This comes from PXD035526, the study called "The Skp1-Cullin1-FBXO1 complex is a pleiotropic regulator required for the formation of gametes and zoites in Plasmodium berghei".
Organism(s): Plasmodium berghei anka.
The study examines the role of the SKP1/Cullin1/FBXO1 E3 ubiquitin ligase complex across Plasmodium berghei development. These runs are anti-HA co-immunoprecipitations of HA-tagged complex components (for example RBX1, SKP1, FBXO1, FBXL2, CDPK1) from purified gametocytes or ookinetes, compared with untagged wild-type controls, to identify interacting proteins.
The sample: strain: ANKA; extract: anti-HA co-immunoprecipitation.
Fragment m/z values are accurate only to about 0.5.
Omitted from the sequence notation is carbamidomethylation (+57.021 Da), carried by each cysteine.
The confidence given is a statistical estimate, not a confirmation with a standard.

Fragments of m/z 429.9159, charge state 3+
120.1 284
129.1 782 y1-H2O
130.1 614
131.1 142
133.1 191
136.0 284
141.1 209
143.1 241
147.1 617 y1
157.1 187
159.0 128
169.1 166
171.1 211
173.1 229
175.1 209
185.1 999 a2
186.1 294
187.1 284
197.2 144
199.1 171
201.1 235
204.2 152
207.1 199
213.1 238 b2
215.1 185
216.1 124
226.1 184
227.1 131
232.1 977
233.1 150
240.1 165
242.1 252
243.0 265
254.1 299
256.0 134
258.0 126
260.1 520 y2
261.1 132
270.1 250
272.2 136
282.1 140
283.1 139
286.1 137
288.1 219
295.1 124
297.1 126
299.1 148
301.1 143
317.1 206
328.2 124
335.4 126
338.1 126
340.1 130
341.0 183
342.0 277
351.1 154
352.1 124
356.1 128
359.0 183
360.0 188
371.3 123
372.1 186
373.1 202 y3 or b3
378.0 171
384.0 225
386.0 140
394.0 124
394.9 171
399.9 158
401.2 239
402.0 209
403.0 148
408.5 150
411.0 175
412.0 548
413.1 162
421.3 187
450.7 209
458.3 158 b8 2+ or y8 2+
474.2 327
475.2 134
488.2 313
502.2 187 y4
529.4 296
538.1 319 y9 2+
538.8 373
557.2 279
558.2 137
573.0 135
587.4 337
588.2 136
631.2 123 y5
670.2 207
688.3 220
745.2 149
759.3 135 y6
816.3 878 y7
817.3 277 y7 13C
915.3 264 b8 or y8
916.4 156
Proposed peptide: LVCVGKEELIK (confidence 99%)
Chemical formula: C57H102N14O17S
Monoisotopic mass: 1286.7268 Da
Mass error: -0.7 ppm
Explained intensity: 24%
Bonds covered: 7 of 10
Precursor neutral mass: 1286.726 Da
Stretches of unproven order: L1-V2, C3-V4, E8-L9